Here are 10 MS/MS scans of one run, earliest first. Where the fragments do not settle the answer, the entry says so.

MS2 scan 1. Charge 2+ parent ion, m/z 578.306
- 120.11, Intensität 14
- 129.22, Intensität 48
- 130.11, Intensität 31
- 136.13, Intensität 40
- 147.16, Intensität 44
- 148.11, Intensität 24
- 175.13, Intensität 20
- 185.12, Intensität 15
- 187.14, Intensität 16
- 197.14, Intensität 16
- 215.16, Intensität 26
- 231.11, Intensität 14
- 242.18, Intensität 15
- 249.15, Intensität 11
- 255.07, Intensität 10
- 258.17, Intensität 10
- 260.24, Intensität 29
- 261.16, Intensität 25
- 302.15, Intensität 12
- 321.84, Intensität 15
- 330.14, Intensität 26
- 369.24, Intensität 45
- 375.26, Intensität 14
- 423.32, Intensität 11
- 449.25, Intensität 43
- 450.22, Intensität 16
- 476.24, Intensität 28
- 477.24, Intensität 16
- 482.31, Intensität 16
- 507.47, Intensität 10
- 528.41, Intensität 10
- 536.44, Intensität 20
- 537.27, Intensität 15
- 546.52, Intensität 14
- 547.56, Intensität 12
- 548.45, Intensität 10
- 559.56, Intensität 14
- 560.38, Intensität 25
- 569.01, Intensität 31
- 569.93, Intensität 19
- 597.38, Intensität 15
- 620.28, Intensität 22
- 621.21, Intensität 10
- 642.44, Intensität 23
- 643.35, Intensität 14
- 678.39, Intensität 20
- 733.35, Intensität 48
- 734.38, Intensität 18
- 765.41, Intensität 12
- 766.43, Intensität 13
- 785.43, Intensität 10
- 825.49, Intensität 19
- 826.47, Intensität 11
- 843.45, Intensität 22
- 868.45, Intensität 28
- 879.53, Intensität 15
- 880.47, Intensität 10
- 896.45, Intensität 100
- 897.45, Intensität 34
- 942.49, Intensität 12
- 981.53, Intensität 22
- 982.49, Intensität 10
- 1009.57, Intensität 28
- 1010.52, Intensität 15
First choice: unidentified

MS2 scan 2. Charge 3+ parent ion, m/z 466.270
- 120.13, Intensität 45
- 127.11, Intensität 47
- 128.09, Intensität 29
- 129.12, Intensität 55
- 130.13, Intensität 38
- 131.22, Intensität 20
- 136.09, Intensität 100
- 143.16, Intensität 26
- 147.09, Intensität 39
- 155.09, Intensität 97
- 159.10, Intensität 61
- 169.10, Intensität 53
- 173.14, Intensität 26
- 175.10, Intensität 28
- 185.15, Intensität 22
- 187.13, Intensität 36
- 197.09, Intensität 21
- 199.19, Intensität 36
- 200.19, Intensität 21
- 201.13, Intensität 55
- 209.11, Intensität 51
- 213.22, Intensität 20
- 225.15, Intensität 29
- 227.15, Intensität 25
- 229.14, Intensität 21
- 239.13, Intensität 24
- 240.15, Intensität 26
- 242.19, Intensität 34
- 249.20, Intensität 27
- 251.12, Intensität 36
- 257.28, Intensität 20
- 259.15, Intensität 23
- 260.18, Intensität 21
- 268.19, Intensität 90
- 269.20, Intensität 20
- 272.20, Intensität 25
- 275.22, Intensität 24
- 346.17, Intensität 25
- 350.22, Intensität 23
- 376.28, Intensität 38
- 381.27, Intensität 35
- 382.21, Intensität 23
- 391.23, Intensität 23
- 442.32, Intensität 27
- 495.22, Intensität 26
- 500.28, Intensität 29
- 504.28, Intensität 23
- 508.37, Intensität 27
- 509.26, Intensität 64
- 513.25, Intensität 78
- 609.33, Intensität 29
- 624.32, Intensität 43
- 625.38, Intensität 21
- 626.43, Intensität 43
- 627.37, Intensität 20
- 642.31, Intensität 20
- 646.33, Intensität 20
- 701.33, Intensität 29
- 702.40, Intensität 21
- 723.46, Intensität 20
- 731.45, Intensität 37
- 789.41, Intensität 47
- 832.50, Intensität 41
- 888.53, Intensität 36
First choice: (+26)-AGLLQVYIHTQK (0.90)
Modifications: an acetaldehyde adduct on the N-terminus
Fragment assignments: 147.09 is y1; 275.22 is y2; 376.28 is y3; 513.25 is y4; 626.43 is y5; 789.41 is y6; 888.53 is y7; 155.09 is b2; 268.19 is b3; 381.27 is b4; 129.12 is y1-H2O; 609.33 is y5-NH3; 127.11 is a2; 240.15 is a3; 509.26 is b5 or y8²⁺; 136.09 is immonium Y; 627.37 is y5 iso1

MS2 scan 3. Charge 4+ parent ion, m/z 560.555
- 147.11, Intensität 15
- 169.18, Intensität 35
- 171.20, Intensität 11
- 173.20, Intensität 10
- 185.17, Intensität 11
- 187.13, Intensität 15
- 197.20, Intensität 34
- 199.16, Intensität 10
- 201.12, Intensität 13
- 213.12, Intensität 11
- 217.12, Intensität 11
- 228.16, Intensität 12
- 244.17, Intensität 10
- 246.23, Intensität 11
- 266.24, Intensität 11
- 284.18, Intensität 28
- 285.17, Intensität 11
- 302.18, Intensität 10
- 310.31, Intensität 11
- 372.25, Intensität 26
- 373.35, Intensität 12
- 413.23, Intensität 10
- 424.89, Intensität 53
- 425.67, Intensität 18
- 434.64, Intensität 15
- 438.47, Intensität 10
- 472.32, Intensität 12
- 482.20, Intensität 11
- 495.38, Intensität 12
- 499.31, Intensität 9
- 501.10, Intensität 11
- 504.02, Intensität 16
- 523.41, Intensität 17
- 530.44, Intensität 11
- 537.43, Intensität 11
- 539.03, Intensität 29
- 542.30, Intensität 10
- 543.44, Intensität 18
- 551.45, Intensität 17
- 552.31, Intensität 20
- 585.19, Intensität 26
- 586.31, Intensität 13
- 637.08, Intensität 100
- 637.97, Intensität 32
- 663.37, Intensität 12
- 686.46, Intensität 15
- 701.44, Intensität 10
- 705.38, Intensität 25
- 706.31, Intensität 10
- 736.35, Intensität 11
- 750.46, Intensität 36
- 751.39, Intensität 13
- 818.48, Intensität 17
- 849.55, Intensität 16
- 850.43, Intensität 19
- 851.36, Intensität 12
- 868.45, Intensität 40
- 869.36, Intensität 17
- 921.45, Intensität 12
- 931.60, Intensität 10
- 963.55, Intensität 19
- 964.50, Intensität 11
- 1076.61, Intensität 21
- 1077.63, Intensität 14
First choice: (ac)-LKPDEGGEVPVLNVSYKPQK (0.70)
Fragment assignments: 147.11 is y1; 372.25 is y3; 663.37 is y5; 750.46 is y6; 849.55 is y7; 963.55 is y8; 1076.61 is y9; 637.08 is y11²⁺; 424.89 is y11³⁺; 686.46 is y12²⁺; 284.18 is b2; 868.45 is b8; 266.24 is b2-H2O; 850.43 is b8-H2O; 539.03 is y9²⁺ or y15³⁺; 751.39 is y6 iso1; 869.36 is b8 iso1; 964.50 is y8 iso1; 1077.63 is y9 iso1

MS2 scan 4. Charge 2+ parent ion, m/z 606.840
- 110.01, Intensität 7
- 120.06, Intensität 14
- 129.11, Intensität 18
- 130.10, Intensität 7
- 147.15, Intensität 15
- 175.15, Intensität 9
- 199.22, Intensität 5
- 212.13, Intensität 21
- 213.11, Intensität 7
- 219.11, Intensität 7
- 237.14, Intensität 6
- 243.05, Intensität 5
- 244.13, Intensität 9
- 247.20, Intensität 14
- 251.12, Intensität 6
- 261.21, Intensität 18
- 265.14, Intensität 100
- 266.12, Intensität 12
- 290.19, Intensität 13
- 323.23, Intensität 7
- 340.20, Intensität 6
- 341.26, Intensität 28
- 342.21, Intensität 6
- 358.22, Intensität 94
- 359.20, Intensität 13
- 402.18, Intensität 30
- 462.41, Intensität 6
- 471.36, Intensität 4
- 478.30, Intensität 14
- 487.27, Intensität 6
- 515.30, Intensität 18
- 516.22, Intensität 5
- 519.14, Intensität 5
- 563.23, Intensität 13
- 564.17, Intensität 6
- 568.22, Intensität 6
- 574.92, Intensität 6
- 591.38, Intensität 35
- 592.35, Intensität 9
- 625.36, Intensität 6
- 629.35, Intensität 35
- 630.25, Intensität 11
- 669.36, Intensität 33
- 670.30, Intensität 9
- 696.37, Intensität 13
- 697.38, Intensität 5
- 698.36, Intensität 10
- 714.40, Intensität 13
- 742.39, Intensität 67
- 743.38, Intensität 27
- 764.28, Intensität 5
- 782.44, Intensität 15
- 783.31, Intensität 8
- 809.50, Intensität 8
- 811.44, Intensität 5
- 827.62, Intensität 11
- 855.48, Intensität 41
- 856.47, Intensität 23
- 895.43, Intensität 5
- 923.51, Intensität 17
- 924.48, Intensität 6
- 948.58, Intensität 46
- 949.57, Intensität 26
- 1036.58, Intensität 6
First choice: ELHINLIPNK, carrying a sodium ion in place of a proton (+21.982 Da) at an undetermined site (0.90)
Fragment assignments: 147.15 is y1; 261.21 is y2; 358.22 is y3; 471.36 is y4; 698.36 is y6; 811.44 is y7; 948.58 is y8; 265.14 is b2; 402.18 is b3; 515.30 is b4; 629.35 is b5; 742.39 is b6; 855.48 is b7; 129.11 is y1-H2O; 244.13 is y2-NH3; 340.20 is y3-H2O; 247.20 is b2-H2O; 237.14 is a2; 487.27 is a4; 714.40 is a6; 110.01 is immonium H; 359.20 is y3 iso1; 516.22 is b4 iso1; 630.25 is b5 iso1; 743.38 is b6 iso1; 856.47 is b7 iso1; 949.57 is y8 iso1

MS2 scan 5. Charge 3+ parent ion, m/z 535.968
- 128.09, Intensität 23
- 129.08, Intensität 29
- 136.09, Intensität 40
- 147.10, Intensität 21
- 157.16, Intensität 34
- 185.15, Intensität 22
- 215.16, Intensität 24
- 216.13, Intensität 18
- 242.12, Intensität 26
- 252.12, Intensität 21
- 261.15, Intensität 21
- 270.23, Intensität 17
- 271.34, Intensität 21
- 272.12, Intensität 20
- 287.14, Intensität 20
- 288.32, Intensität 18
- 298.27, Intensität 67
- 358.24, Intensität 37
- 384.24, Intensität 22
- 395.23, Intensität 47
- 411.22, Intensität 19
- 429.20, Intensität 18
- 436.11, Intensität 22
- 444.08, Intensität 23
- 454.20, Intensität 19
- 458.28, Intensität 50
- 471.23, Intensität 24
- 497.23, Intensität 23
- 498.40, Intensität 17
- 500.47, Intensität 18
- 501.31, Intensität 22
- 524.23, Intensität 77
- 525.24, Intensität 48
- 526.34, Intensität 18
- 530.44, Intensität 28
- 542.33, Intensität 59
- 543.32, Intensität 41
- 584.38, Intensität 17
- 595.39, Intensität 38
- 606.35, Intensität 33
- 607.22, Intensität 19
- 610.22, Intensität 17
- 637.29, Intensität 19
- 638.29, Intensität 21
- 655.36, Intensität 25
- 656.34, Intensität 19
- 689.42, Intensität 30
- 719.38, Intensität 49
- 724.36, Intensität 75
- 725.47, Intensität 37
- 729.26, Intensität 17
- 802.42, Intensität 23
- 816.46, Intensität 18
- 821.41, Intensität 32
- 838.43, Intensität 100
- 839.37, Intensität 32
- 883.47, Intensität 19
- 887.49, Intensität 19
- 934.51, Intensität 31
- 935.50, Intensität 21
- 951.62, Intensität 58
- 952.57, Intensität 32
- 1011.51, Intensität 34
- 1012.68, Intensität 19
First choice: unidentified

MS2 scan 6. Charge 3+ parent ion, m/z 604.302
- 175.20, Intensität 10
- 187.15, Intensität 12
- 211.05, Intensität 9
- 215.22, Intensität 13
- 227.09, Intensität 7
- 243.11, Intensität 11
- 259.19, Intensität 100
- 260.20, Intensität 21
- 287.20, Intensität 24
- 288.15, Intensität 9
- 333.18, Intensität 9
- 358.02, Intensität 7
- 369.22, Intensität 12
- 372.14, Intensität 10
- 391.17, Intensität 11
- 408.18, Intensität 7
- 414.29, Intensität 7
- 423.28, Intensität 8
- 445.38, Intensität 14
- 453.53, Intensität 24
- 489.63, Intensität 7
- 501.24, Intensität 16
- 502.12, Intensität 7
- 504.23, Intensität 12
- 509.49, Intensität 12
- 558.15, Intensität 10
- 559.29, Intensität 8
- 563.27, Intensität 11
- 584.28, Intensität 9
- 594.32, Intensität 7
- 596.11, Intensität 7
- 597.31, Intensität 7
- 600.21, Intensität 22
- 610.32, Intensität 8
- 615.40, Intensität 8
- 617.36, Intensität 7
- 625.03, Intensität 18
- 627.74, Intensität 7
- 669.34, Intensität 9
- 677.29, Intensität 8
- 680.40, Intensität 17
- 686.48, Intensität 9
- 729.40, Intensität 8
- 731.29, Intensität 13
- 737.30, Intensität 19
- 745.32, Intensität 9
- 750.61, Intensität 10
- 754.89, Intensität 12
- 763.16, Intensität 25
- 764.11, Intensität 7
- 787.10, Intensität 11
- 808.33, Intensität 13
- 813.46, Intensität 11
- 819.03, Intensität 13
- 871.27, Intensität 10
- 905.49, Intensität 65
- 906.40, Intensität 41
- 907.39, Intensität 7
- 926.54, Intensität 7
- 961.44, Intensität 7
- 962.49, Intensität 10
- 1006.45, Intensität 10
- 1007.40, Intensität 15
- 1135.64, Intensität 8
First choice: (+26)-FLFENQTPAHVYYR (0.85)
Modifications: an acetaldehyde adduct on the N-terminus
Fragment assignments: 175.20 is y1; 501.24 is y3; 600.21 is y4; 737.30 is y5; 369.22 is y5²⁺; 808.33 is y6; 905.49 is y7; 1006.45 is y8; 504.23 is y8²⁺; 625.03 is y10²⁺; 763.16 is y12²⁺; 287.20 is b2; 563.27 is b4; 677.29 is b5; 819.03 is b13²⁺; 597.31 is b10-H2O²⁺; 259.19 is a2; 453.53 is y7²⁺ or b7²⁺; 502.12 is y3 iso1

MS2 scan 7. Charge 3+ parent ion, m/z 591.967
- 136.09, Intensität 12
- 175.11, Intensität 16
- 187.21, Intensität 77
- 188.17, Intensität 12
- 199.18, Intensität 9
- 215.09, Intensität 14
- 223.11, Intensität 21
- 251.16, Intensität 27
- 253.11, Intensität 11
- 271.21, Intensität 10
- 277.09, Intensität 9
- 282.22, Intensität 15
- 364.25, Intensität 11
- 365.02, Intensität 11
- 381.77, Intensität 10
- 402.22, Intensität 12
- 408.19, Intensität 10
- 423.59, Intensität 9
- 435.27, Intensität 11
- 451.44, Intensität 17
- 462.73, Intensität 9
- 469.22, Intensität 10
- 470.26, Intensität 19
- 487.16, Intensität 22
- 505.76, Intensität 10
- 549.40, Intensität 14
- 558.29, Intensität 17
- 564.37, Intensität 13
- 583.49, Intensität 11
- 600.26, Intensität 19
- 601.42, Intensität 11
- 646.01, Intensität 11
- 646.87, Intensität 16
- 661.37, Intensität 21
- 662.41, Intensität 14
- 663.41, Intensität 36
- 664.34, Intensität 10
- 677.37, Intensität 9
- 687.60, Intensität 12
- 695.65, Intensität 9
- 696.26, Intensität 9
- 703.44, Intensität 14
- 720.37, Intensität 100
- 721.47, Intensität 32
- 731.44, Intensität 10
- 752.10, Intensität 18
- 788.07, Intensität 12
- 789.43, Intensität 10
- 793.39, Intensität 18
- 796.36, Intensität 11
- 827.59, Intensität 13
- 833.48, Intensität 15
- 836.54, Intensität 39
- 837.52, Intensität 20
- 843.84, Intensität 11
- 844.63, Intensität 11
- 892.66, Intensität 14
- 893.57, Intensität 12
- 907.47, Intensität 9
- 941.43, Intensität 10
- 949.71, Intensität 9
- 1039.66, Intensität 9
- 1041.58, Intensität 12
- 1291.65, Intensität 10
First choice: (ac)-NNSELLNNLGNFINR (0.80)
Fragment assignments: 175.11 is y1; 402.22 is y3; 549.40 is y4; 663.41 is y5; 720.37 is y6; 833.48 is y7; 487.16 is b4; 600.26 is b5; 941.43 is b8; 253.11 is b2-H2O; 469.22 is b4-H2O; 271.21 is b2 or y2-H2O; 664.34 is y5 iso1; 721.47 is y6 iso1

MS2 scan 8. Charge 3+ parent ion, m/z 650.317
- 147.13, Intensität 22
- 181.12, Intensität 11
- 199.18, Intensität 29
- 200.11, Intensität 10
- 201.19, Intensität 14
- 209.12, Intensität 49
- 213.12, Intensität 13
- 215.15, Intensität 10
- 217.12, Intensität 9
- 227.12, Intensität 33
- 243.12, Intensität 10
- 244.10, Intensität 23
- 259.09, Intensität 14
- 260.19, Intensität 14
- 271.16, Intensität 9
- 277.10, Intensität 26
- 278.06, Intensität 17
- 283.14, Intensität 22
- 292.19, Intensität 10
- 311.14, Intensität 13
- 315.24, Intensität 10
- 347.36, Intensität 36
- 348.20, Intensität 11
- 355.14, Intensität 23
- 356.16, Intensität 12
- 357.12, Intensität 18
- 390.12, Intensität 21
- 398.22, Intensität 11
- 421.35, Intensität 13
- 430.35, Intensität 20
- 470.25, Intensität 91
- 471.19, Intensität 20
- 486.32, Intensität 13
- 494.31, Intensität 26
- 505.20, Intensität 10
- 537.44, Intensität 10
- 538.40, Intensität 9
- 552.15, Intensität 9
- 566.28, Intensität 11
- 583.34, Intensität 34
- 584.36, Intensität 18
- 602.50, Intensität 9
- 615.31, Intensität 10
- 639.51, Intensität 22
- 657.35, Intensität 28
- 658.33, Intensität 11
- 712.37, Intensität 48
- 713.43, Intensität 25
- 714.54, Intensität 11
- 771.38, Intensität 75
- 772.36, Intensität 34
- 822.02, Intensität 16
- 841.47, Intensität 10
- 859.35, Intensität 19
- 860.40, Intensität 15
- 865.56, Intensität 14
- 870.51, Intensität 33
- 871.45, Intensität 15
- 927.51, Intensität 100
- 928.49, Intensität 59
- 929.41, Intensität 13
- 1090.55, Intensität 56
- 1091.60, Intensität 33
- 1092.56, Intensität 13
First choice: (ac)-IAQDLEM(ox)YGVNYFSIK (0.85)
Modifications: acetylation on the N-terminus and oxidation on M7
Fragment assignments: 147.13 is y1; 260.19 is y2; 347.36 is y3; 494.31 is y4; 657.35 is y5; 771.38 is y6; 870.51 is y7; 927.51 is y8; 1090.55 is y9; 227.12 is b2; 355.14 is b3; 470.25 is b4; 583.34 is b5; 712.37 is b6; 859.35 is b7; 209.12 is b2-H2O; 566.28 is b5-NH3; 199.18 is a2; 471.19 is b4 iso1; 658.33 is y5 iso1; 713.43 is b6 iso1; 772.36 is y6 iso1; 871.45 is y7 iso1; 928.49 is y8 iso1; 1091.60 is y9 iso1

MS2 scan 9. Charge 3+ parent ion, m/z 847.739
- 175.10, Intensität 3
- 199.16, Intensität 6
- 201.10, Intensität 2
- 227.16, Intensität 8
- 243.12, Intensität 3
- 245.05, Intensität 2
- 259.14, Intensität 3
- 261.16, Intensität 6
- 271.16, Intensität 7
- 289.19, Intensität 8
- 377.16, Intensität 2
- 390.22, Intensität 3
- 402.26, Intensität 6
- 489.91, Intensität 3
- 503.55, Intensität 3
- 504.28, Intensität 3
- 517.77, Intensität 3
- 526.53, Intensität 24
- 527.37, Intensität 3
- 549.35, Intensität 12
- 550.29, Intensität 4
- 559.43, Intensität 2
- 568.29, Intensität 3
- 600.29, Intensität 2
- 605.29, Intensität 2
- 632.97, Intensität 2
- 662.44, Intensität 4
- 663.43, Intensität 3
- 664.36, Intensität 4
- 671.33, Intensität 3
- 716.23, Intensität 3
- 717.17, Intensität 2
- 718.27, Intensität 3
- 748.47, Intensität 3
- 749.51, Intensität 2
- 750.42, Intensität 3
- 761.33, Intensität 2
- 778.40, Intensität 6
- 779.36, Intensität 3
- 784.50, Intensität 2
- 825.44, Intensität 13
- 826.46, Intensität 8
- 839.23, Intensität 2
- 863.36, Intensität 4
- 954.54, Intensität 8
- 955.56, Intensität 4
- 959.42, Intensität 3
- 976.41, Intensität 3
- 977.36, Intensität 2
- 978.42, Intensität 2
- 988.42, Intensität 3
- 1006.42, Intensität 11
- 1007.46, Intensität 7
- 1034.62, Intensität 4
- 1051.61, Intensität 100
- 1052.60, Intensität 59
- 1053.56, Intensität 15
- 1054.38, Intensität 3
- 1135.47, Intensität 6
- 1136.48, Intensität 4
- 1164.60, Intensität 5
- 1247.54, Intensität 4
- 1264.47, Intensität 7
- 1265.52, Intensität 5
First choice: (ac)-VFIM(ox)DNC(nem)EELIPEYLNFIR (0.85)
Modifications: acetylation on the N-terminus, oxidation on M4 and N-ethylmaleimide on C7
Fragment assignments: 175.10 is y1; 662.44 is y5; 825.44 is y6; 954.54 is y7; 1051.61 is y8; 526.53 is y8²⁺; 1164.60 is y9; 289.19 is b2; 402.26 is b3; 664.36 is b5; 778.40 is b6; 1006.42 is b7; 1135.47 is b8; 1264.47 is b9; 632.97 is b9²⁺; 761.33 is b6-NH3; 261.16 is a2; 750.42 is a6; 549.35 is y4 or b4; 779.36 is b6 iso1; 826.46 is y6 iso1; 955.56 is y7 iso1; 1007.46 is b7 iso1; 1052.60 is y8 iso1; 1136.48 is b8 iso1; 1265.52 is b9 iso1

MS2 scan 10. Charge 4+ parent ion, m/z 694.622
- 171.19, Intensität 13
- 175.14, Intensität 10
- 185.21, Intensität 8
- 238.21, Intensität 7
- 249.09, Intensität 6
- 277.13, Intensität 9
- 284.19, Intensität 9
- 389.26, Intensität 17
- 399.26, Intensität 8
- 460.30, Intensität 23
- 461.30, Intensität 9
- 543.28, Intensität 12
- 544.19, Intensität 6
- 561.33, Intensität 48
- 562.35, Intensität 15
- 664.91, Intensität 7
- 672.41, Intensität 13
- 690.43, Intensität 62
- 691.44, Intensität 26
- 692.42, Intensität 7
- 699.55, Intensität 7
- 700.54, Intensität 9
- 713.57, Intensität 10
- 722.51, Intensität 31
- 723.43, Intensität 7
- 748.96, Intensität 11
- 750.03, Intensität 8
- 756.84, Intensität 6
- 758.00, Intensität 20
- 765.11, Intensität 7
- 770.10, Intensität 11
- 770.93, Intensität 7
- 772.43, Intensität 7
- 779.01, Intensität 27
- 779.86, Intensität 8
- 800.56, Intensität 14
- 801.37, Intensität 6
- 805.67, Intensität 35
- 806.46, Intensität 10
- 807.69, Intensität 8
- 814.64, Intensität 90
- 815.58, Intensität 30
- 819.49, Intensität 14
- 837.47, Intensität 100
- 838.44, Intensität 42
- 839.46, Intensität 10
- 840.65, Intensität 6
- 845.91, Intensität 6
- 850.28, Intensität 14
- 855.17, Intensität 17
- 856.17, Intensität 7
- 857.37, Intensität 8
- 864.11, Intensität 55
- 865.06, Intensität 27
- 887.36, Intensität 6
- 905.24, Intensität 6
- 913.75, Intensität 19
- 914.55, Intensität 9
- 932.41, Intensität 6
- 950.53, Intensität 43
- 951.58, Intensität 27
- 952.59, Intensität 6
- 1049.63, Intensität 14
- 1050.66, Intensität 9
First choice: (ac)-IKEDEDDKTVLDLAVVLFETATLR (0.70)
Fragment assignments: 175.14 is y1; 389.26 is y3; 460.30 is y4; 561.33 is y5; 690.43 is y6; 837.47 is y7; 950.53 is y8; 1049.63 is y9; 284.19 is b2; 887.36 is b7; 664.91 is b11²⁺; 722.51 is b12²⁺; 779.01 is b13²⁺; 814.64 is b14²⁺; 864.11 is b15²⁺; 913.75 is b16²⁺; 672.41 is y6-H2O; 819.49 is y7-H2O; 713.57 is b12-H2O²⁺; 770.10 is b13-H2O²⁺; 805.67 is b14-H2O²⁺; 855.17 is b15-H2O²⁺; 543.28 is y5-H2O or b14³⁺; 461.30 is y4 iso1; 562.35 is y5 iso1; 691.44 is y6 iso1; 838.44 is y7 iso1; 951.58 is y8 iso1; 1050.66 is y9 iso1

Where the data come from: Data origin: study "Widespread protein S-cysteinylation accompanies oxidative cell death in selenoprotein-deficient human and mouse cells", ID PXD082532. Organisms in this study: Homo sapiens and Mus musculus. The study asks whether disrupting selenocysteine metabolism upstream of GPX4 drives oxidative cell death, measuring protein S-cysteinylation. PSTK-knockout human HT-1080 cells and Txnrd1-knockout mouse Pfa1 cells were treated with or without buthionine sulfoximine to deplete glutathione, in the presence of liproxstatin-1, and cysteinylated, NEM-capped and unmodified cysteines were quantified in the same run. The sample: extract: in-gel tryptic digest. The protease used was trypsin. Run on Orbitrap Fusion Lumos, fragmented with HCD. Fragment tolerance: 0.5 m/z.